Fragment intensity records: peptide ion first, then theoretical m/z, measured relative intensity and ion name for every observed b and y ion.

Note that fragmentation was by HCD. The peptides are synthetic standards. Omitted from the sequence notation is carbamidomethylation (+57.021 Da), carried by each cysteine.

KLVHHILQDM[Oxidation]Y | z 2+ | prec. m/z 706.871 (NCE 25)
182.081 9 y1
242.186 6 b2
329.117 40 y2
341.255 18 b3
364.732 1 b6^2
421.274 3 b7^2
444.144 29 y3
478.314 30 b4
485.303 12 b8^2
542.817 52 b9^2
572.202 21 y4
586.282 3 y9^2
615.373 21 b5
616.334 100 b10^2
642.824 6 y10^2
685.286 23 y5
728.457 43 b6
798.370 7 y6
841.541 37 b7
935.429 17 y7
969.599 28 b8
1072.488 13 y8
1084.626 23 b9
1171.556 7 y9
1284.641 2 y10

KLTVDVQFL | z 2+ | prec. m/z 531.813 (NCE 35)
132.102 63 y1
242.186 8 b2
279.170 100 y2
328.703 4 b6^2
343.234 8 b3
392.732 2 b7^2
407.229 2 y3
442.302 13 b4
557.329 58 b5
656.398 37 b6
784.456 49 b7
931.525 9 b8

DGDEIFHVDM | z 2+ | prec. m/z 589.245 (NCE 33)
150.058 52 y1
173.056 85 b2
265.085 39 y2
288.083 100 b3
364.154 5 y3
407.672 5 b7^2
417.125 53 b4
457.206 2 b8^2
501.213 72 y4
503.221 4 y8^2
514.720 3 b9^2
530.209 11 b5
648.281 84 y5
677.278 4 b6
761.365 45 y6
814.337 16 b7
890.408 20 y7
913.405 17 b8
1005.435 15 y8
1028.432 13 b9
1062.456 19 y9

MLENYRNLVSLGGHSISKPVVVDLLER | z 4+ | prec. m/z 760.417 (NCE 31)
175.119 22 y1
245.132 30 b2
304.162 9 y2
374.174 9 b3
417.246 13 y3
461.216 13 b7^2
517.758 30 b8^2
520.311 35 y9^2
530.330 43 y4
567.292 9 b9^2
569.325 13 y16^3
607.019 4 y17^3
610.808 9 b10^2
636.030 9 y18^3
645.357 78 y5
667.350 13 b11^2
699.702 9 b19^3
727.932 26 y13^2
732.725 13 b20^3
744.425 100 y6
765.747 13 b21^3
792.901 13 b14^2
796.462 9 y14^2
798.770 9 b22^3
824.973 9 y15^2
836.417 22 b15^2
837.113 13 b23^3
843.493 87 y7
853.483 61 y16^2
889.164 13 y24^3
892.959 13 b16^2
910.025 17 y17^2
921.425 17 b7
932.179 48 y25^3
936.475 17 b17^2
942.562 17 y8
953.541 78 y18^2
969.873 22 y26^3
1000.523 43 b18^2
1003.076 9 y19^2
1034.509 30 b8
1039.615 70 y9
1133.577 17 b9
1220.609 13 b10
1254.742 13 y11
1333.693 9 b11
1447.736 9 b13

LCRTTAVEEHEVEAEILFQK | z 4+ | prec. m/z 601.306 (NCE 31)
147.113 24 y1
275.171 10 y2
422.240 49 y3
535.324 52 y4
599.288 28 b10^2
648.408 34 y5
663.809 75 b11^2
703.356 10 b6
713.343 53 b12^2
763.711 9 y19^3
777.865 89 b13^2
800.896 6 y13^2
802.424 6 b7
813.383 75 b14^2
850.430 7 y14^2
877.904 100 b15^2
934.446 23 b16^2
1060.509 17 b9

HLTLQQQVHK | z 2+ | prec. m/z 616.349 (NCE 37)
147.113 11 y1
251.150 100 b2
284.172 35 y2
352.198 11 b3
383.240 5 y3
465.282 4 b4
593.341 9 b5
639.357 3 y5
721.399 4 b6
767.416 3 y6
849.458 12 b7
880.500 11 y7
948.526 11 b8
981.548 48 y8
1094.632 10 y9